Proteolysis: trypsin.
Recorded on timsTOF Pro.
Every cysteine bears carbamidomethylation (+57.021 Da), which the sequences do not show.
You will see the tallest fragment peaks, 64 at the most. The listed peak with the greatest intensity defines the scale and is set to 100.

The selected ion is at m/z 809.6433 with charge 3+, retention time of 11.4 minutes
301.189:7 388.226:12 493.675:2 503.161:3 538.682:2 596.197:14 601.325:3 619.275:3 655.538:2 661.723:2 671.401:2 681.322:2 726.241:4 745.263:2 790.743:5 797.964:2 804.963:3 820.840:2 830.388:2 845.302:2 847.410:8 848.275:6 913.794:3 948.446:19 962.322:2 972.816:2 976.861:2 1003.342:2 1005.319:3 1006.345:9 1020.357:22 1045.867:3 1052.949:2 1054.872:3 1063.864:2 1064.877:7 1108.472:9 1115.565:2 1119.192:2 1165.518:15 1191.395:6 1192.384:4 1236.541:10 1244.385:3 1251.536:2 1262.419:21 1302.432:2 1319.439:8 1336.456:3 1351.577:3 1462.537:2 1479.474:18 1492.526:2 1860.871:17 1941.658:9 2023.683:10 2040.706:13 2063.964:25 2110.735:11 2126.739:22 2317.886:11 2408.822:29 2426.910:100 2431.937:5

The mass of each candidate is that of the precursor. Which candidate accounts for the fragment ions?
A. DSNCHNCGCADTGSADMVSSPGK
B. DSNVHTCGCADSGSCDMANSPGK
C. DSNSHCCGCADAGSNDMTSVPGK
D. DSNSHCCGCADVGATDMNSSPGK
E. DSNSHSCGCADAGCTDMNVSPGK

E fits best.

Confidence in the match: high
Matched peaks:
y3 301.189
y4 388.226
b9^2+ 503.161
b10^2+ 538.682
b11^2+ 596.197
y6 601.325
y8 847.410
b16^2+ 848.275
b17^2+ 913.794
y9 948.446
b18-NH3^2+ 962.322
b9 1005.319
b19^2+ 1020.357
b20-H2O^2+ 1054.872
b20^2+ 1063.864
y10 1108.472
y11 1165.518
b11 1191.395
y12 1236.541
b12-H2O 1244.385
b12 1262.419
b13-NH3 1302.432
b13 1319.439
y13 1351.577
b14 1479.474
b20 2126.739
parent 2426.910